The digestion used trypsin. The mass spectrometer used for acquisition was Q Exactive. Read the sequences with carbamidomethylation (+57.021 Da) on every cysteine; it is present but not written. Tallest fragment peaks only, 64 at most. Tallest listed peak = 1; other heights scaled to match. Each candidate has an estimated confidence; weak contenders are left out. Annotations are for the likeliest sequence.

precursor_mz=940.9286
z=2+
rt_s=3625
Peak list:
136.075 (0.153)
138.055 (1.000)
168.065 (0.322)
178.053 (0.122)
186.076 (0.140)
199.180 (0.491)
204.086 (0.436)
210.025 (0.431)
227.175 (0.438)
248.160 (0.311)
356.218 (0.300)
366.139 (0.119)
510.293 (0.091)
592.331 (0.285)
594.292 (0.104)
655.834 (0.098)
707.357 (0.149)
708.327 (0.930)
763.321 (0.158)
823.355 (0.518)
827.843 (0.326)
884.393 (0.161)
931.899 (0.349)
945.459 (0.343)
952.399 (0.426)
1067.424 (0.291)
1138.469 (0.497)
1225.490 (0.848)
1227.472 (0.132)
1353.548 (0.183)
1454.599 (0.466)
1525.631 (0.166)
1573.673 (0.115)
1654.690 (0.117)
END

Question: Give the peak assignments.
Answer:
  708.327 y5+
  823.355 y6+
  952.399 y7+
  1067.424 y8+
  1138.469 y9+
  1225.490 y10+
  1353.548 y11+
  1454.599 y12+
  1525.631 y13+
  763.321 y13++
  1654.690 y14+
  827.843 y14++
  884.393 y15++
  227.175 b2+
  356.218 b3+
  510.293 b5-H2O+
  199.180 a2+

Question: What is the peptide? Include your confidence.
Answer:
  LLEATQSADEN(+0.98)NRMCK (probable)

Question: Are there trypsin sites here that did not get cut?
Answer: Yes; the enzyme missed 1, after R13.